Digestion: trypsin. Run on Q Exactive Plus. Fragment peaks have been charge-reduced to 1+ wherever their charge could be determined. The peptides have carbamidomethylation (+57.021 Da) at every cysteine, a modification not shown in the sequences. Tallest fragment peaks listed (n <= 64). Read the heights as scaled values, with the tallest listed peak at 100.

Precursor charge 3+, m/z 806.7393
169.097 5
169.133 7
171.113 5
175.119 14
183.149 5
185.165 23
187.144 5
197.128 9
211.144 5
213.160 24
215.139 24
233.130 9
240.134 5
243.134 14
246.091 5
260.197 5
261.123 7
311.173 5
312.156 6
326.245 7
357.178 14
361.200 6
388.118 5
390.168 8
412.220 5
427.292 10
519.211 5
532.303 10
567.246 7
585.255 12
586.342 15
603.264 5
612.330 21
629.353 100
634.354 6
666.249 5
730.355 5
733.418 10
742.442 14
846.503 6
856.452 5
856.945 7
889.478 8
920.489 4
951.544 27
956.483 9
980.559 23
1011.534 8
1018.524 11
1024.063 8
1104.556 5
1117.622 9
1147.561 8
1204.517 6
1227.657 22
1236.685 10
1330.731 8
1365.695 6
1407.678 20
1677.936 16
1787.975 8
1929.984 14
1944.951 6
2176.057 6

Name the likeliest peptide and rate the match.
LVITPVDGSEPYEEM(ox)IPK(carb)WR, fairly high

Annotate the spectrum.
175.119 = y1; 185.165 = a2; 213.160 = b2; 312.156 = internal-PVD; 326.245 = b3; 361.200 = y2; 390.168 = internal-EPY; 427.292 = b4; 519.211 = internal-EPYE; 532.303 = y3; 585.255 = internal-PVDGSE; 612.330 = y4-NH3; 629.353 = y4; 666.249 = internal-PYEEM(ox); 742.442 = y5; 889.478 = y6; 1011.534 = b10; 1018.524 = y7; 1147.561 = y8; 1407.678 = y10

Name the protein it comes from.
DNA-directed RNA polymerase subunit beta' (rpoC, A0A7H8UAG5), residues 1175 to 1194.

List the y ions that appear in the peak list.
y1, y2, y3, y4, y5, y6, y7, y8 and y10.

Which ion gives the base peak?
The peak at m/z 629.353 is the ion y4, which here means the last 4 residues (PKWR), charge 1+.

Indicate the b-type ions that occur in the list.
b2, b3, b4 and b10.